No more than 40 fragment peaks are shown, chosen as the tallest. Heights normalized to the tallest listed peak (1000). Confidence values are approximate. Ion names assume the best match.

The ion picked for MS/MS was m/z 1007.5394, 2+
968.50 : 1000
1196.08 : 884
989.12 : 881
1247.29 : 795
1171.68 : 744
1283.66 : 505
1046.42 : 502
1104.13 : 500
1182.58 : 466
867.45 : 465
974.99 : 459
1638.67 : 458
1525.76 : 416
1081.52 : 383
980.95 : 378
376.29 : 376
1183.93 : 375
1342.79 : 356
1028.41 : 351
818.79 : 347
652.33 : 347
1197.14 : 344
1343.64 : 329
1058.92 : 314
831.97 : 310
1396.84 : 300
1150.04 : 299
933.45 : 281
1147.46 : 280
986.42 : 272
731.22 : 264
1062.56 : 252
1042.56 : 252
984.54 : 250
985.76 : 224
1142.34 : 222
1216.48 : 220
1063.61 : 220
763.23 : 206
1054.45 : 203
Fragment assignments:
- y1, 376.29
- y3, 652.33
- b6, 731.22
- y5, 867.45
- b8, 933.45
- y6, 968.50
- b9-H2O, 1028.41
- b9, 1046.42
- y7, 1081.52
- b10, 1147.46
- y8, 1182.58
- b11-H2O, 1216.48
- y9, 1283.66
- y10, 1396.84
- y11, 1525.76
- b14, 1638.67
Sequences that fit: {"THYSELTTLTSQYIK[TMT6plex]": "secure"}
PTMs: a TMT 6/10/11-plex tag on K15
Elemental formula: C88[13C]4H145N20[15N]O29
Calculated monoisotopic mass: 2013.0622 Da
Precursor error: +1.0 ppm
Intensity explained: 41%
Bond coverage: 9 of 14
From protein: Plectin (PLEC, Q15149)
Precursor neutral mass: 2013.064 Da

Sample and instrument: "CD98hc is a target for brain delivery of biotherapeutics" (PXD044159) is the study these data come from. The sample originates from Homo sapiens. Proteolysis was carried out with trypsin. Instrument: Orbitrap Fusion, CID. The fragment scans are low resolution (about ±0.5 m/z).